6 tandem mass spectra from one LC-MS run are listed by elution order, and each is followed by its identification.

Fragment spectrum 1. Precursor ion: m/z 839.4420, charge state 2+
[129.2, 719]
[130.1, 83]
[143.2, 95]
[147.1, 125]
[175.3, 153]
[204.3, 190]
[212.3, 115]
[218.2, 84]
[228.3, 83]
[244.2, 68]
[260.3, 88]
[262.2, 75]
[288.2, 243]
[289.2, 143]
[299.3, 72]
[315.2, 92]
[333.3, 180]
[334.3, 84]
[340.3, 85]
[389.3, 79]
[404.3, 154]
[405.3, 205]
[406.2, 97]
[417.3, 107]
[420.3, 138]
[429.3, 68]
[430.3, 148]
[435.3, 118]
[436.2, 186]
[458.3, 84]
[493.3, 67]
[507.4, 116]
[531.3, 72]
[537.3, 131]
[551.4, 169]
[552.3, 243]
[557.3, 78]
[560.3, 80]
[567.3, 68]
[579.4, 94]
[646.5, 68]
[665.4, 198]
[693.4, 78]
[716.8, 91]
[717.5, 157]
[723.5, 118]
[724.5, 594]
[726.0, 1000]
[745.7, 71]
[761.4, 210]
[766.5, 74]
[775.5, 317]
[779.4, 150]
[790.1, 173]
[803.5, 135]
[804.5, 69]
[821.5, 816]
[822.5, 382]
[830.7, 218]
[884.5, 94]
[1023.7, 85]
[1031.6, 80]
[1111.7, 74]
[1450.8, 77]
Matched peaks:
147.1	y(1) +K
204.3	y(2) +G
333.3	y(3) +E
420.3	y(4) +S
557.3	y(5) +D[Cation:Na]
884.5	y(8) +TII
1111.7	y(10) +QV
1450.8	y(13) +PNQ
726.0	y(13)^2
790.1	y(14)^2 +K
228.3	b(2) +VK
567.3	b(5) +PNQ
129.2	y(1)-H2O
315.2	y(3)-H2O
830.7	parent-H2O^2
Suggested sequence: VKPNQQVTIIDSEGK with a sodium ion in place of a proton (+21.982 Da); the site is not settled
Assignment confidence: fairly confident

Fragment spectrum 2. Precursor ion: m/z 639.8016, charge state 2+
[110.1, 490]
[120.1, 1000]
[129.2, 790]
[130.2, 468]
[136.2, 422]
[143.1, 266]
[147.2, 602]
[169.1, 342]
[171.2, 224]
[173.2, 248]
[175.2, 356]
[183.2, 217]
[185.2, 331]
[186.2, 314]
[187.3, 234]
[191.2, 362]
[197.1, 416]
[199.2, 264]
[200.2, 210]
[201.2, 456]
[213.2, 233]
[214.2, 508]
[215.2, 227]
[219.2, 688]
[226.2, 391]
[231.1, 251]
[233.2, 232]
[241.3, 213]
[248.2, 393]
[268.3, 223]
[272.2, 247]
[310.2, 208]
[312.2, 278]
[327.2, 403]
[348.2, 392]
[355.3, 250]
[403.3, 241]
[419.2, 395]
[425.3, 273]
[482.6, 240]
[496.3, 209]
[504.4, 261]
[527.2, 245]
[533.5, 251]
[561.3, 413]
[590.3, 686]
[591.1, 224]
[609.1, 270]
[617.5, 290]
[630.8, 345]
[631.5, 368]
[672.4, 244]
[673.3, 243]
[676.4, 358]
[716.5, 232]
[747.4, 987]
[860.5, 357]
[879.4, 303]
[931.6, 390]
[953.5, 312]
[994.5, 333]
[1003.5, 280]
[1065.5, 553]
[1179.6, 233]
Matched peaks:
147.2	y(1) +K
248.2	y(2) +T
617.5	y(5) +E[Cation:Na]AF
716.5	y(6) +V
879.4	y(7) +Y
994.5	y(8) +D
1065.5	y(9) +A
533.5	y(9)^2
1179.6	y(10) +N
590.3	y(10)^2
214.2	b(2) +VN
129.2	y(1)-H2O
231.1	y(2)-NH3
197.1	b(2)-NH3
268.3	b(3)-NH3
1003.5	a(9)
630.8	parent-H2O^2
120.1	immonium F
136.2	immonium Y
Suggested sequence: VNADYVEAFTK, carrying a sodium ion in place of a proton (+21.982 Da) at an undetermined site
Assignment confidence: fairly confident

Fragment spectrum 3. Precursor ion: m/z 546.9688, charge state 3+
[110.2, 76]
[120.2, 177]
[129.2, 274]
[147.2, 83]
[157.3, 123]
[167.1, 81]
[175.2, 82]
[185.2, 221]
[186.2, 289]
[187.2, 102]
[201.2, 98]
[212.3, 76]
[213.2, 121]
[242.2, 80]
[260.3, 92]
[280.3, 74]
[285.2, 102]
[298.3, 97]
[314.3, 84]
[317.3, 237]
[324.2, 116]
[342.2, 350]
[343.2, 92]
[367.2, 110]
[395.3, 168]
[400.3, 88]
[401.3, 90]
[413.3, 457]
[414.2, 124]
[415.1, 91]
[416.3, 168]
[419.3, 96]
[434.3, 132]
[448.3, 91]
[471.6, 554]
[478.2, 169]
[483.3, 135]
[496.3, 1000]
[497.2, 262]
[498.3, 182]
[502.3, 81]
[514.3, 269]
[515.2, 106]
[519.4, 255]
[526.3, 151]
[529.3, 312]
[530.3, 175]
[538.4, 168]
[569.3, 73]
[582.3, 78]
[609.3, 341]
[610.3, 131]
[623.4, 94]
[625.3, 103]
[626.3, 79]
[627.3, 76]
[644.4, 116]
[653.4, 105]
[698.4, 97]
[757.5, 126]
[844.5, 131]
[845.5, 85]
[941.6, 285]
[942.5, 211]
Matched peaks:
260.3	y(2) +KI
317.3	y(3) +G
416.3	y(4) +V
529.3	y(5) +L
644.4	y(6) +D
757.5	y(7) +L
844.5	y(8) +S
941.6	y(9) +P
471.6	y(9)^2
213.2	b(2) +[Delta:H(2)C(2)]-EG
342.2	b(3) +E
413.3	b(4) +A
514.3	b(5) +T
698.4	b(7) +LA
242.2	y(2)-H2O
324.2	b(3)-H2O
496.3	b(5)-H2O
609.3	b(6)-H2O
414.2	b(4) isotope
497.2	b(5)-H2O isotope
515.2	b(5) isotope
610.3	b(6)-H2O isotope
845.5	y(8) isotope
942.5	y(9) isotope
Suggested sequence: [Delta:H(2)C(2)]-EGEATLAPSLDLVGKI
Assignment confidence: fairly confident

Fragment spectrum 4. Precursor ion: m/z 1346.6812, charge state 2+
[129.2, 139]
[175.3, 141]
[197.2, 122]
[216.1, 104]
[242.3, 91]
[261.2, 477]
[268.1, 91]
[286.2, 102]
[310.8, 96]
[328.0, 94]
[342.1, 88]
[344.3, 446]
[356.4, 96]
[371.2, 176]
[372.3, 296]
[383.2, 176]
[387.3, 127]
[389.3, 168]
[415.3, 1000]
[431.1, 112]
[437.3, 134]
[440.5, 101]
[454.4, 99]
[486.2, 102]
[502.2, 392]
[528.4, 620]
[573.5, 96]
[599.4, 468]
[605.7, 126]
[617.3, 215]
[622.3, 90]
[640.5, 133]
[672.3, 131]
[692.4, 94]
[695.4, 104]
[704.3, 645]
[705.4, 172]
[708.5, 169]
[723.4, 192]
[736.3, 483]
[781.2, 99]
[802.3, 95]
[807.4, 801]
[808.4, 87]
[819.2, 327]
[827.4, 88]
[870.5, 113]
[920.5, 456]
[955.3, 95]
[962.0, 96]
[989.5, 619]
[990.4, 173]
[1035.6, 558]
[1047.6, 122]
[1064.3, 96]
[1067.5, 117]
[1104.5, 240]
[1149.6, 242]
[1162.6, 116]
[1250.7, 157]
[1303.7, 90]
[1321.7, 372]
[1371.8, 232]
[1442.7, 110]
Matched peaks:
261.2	y(2) +NK
389.3	y(3) +Q
502.2	y(4) +L
617.3	y(5) +D
704.3	y(6) +S
989.5	y(9) +GID
1104.5	y(10) +D
1371.8	y(13) +PAV
1442.7	y(14) +A
1047.6	y(20)^2
197.2	b(2) +[Delta:H(2)C(2)]-LG
344.3	b(3) +F
415.3	b(4) +A
528.4	b(5) +I
599.4	b(6) +A
736.3	b(7) +H
807.4	b(8) +A
920.5	b(9) +L
1035.6	b(10) +D
1149.6	b(11) +N
1250.7	b(12) +T
1321.7	b(13) +A
129.2	y(1)-H2O
371.2	y(3)-H2O
372.3	y(3)-NH3
802.3	y(7)-NH3
1303.7	b(13)-H2O
387.3	a(4)
708.5	a(7)
705.4	y(6) isotope
808.4	b(8) isotope
990.4	y(9) isotope
Suggested sequence: [Delta:H(2)C(2)]-LGFAIAHALDNTAPAVDGIDSDLQNK
Assignment confidence: fairly confident

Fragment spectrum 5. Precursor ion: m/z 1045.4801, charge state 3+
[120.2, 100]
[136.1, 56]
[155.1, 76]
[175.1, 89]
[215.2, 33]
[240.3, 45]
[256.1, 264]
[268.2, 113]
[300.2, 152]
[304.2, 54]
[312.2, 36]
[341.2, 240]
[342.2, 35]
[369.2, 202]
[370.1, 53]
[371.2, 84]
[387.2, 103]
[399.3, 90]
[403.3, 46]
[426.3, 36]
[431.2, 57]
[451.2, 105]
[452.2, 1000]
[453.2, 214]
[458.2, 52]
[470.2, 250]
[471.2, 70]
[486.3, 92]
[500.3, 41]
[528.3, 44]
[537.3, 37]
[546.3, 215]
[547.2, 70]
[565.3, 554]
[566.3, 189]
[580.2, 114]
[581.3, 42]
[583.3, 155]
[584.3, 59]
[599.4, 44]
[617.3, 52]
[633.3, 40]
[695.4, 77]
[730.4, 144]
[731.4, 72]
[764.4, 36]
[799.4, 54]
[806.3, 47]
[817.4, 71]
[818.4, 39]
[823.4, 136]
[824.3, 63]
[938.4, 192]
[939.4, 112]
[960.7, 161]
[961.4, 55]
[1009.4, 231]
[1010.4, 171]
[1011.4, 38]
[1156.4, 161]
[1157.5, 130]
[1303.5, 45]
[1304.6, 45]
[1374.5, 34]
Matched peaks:
175.1	y(1) +R
304.2	y(2) +E
451.2	y(3) +F
580.2	y(4) +E
695.4	y(5) +D
823.4	y(6) +Q
938.4	y(7) +D
1009.4	y(8) +A
1156.4	y(9) +F
1303.5	y(10) +F
1374.5	y(11) +A
960.7	y(16)^2
256.1	b(3) +[Delta:H(2)C(2)]-GGD
369.2	b(4) +I
470.2	b(5) +T
583.3	b(6) +L
730.4	b(7) +F
817.4	b(8) +S
806.3	y(6)-NH3
452.2	b(5)-H2O
565.3	b(6)-H2O
799.4	b(8)-H2O
341.2	a(4)
120.2	immonium F
136.1	immonium Y
370.1	b(4) isotope
453.2	b(5)-H2O isotope
471.2	b(5) isotope
566.3	b(6)-H2O isotope
581.3	y(4) isotope
584.3	b(6) isotope
731.4	b(7) isotope
818.4	b(8) isotope
824.3	y(6) isotope
939.4	y(7) isotope
1010.4	y(8) isotope
1157.5	y(9) isotope
1304.6	y(10) isotope
Suggested sequence: [Delta:H(2)C(2)]-GGDITLFSPSDVPGLYDAFFADQDEFER
Assignment confidence: fairly confident

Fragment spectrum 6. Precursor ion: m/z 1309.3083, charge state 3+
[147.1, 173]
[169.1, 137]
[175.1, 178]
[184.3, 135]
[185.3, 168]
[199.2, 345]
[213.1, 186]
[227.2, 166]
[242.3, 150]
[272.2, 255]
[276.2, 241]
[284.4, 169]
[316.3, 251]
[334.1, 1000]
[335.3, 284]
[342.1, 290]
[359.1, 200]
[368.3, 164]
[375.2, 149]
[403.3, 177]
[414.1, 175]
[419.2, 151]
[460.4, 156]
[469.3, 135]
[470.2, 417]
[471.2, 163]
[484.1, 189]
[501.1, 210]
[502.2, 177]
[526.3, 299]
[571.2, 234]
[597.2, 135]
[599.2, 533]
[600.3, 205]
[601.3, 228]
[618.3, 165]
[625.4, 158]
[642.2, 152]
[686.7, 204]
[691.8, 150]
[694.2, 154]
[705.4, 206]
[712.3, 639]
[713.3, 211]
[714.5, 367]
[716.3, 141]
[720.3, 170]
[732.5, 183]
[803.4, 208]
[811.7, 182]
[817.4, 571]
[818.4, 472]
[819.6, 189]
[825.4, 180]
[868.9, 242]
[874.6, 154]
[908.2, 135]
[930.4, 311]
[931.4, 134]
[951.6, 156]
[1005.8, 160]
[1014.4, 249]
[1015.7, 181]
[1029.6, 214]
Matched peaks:
175.1	y(1) +R
501.1	y(5)
716.3	y(8) +TGG
817.4	y(9) +T
930.4	y(10) +L
1029.6	y(11) +V
951.6	y(18)^2
227.2	b(2) +LI
825.4	b(7)
484.1	y(5)-NH3
597.2	y(7)-H2O
199.2	a(2)
931.4	y(10) isotope
Suggested sequence: LIPDEQEIIEQTLC[Carbamidomethyl]ELVDEMSC[Carbamidomethyl]HLVLTTGGTGPAR with an M+1 precursor
Assignment confidence: fairly confident

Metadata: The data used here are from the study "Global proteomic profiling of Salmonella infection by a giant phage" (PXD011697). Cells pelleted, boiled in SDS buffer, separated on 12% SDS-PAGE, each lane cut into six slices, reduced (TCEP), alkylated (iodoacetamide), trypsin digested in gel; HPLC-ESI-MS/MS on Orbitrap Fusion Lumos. The sample: organism: Salmonella enterica serovar Typhimurium; material: cells; medium: M9CA medium with glucose. The proteins were cleaved with trypsin. Acquisition instrument: Orbitrap Fusion Lumos. Expect fragment mass errors of up to 0.5 m/z.